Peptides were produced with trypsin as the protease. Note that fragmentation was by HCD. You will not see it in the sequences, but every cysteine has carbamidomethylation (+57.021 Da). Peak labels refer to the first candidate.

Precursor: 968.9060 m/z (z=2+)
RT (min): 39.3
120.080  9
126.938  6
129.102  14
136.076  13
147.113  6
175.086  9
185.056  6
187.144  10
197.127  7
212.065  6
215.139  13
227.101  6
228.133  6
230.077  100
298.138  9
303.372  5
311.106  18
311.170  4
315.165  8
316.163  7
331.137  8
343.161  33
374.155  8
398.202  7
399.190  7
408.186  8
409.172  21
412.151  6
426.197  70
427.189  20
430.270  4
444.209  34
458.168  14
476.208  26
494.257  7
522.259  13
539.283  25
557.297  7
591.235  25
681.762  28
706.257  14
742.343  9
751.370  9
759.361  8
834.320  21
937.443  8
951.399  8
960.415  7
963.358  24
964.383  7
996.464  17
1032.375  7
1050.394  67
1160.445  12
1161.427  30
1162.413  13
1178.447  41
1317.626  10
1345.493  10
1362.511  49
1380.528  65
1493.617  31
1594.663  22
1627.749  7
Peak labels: 476.208 -> y4, 591.235 -> y5 +D, 706.257 -> y6 +D, 834.320 -> y7 +Q, 963.358 -> y8 +E, 1050.394 -> y9 +S, 1178.447 -> y10 +Q, 1380.528 -> y11 +W[+15.9949], 1493.617 -> y12 +L, 1594.663 -> y13 +T, 230.077 -> b2 +DN, 343.161 -> b3 +L, 444.209 -> b4 +T, 557.297 -> b5 +L, 759.361 -> b6 +W[+15.9949], 1032.375 -> y9-H2O, 1160.445 -> y10-H2O, 1161.427 -> y10-NH3, 1362.511 -> y11-H2O, 681.762 -> y11-H2O(2+), 212.065 -> b2-H2O, 426.197 -> b4-H2O, 427.189 -> b4-NH3, 539.283 -> b5-H2O, 742.343 -> b6-NH3, 315.165 -> a3, 187.144 -> int LT-CO, 197.127 -> int LT-H2O, 215.139 -> int LT, 228.133 -> int NL, 316.163 -> int LW[+15.9949], 331.137 -> int W[+15.9949]Q
Assignment: DNLTLW[+15.9949]QSEQDDRDGE 90%
Calculated mass: 1935.8082 Da | Matched intensity: 74% | Cleavages seen: 11 of 15 | Precursor neutral mass: 1935.797 Da